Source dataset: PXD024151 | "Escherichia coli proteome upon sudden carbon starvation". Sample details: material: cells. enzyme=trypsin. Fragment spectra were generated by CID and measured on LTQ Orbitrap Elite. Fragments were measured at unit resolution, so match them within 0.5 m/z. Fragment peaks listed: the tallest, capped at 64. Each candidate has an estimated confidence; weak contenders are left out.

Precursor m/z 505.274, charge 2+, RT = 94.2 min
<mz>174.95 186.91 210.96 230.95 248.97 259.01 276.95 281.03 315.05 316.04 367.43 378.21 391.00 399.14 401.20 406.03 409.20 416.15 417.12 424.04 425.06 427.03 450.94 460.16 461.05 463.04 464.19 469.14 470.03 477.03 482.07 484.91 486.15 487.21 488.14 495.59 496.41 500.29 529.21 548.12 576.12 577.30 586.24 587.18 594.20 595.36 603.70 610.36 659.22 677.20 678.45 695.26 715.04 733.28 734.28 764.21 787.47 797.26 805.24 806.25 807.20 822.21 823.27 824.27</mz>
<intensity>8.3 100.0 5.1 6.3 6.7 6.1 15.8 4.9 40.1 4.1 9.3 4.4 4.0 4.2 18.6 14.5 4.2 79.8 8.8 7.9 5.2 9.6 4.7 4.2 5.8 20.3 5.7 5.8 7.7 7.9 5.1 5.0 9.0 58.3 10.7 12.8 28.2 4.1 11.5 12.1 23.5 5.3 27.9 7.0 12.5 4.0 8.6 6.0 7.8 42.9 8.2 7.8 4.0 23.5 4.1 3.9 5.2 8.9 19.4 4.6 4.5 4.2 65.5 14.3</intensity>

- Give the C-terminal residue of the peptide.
  A, alanine.

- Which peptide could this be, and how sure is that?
  EFFGLTKPA (confidence 99%)

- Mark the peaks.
  m/z 186.91: y2
m/z 315.05: y3
m/z 416.15: y4
m/z 529.21: y5
m/z 586.24: y6
m/z 733.28: y7
m/z 276.95: b2
m/z 424.04: b3
m/z 594.20: b5
m/z 695.26: b6
m/z 823.27: b7
m/z 399.14: y4-NH3
m/z 259.01: b2-H2O
m/z 406.03: b3-H2O
m/z 463.04: b4-H2O
m/z 576.12: b5-H2O
m/z 677.20: b6-H2O
m/z 805.24: b7-H2O
m/z 248.97: a2
m/z 496.41: prec-H2O++
m/z 417.12: y4 isotope
m/z 464.19: b4-H2O isotope
m/z 577.30: b5-H2O isotope
m/z 587.18: y6 isotope
m/z 595.36: b5 isotope
m/z 734.28: y7 isotope
m/z 824.27: b7 isotope

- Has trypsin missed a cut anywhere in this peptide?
  No.

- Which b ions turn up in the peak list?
  b2, b3, b5, b6 and b7.

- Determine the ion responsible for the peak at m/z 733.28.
  That's y7 at m/z 733.28, in other words the last 7 residues (FGLTKPA), charge 1+.

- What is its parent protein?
  Bifunctional riboflavin kinase/FMN adenylyltransferase (ribF, P0AG42), residues 305 to 313.